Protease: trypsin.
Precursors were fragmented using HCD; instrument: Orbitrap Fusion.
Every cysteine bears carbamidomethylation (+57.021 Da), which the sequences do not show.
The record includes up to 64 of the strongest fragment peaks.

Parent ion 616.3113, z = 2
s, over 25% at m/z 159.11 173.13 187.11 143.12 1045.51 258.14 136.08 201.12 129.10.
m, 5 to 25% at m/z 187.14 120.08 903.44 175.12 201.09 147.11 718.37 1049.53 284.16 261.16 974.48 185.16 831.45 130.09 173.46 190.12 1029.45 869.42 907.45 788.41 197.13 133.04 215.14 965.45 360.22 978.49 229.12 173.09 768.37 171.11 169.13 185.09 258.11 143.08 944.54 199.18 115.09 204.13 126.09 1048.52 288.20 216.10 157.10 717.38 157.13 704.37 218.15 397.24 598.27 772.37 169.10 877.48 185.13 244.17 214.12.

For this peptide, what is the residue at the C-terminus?
Lysine, K.

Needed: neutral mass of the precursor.
In daltons, 1230.608, from (m/z − 1.00728) × 2.

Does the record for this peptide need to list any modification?
No reportable modification.

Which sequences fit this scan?
SVAADAEDIVNK (prob. 99%)

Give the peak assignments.
y1-H2O+ 129.10, y1-NH3+ 130.09, y1+ 147.11, a2+ 159.11, b2-H2O+ 169.10, b2+ 187.11, internal AAD 258.11, b3+ 258.14, y2+ 261.16, y3+ 360.22, y6+ 717.38, y7+ 788.41, y8+ 903.44, y9+ 974.48, y10+ 1045.51

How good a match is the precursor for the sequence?
Calculation gives m/z 616.3119, hence an error of -0.9 ppm.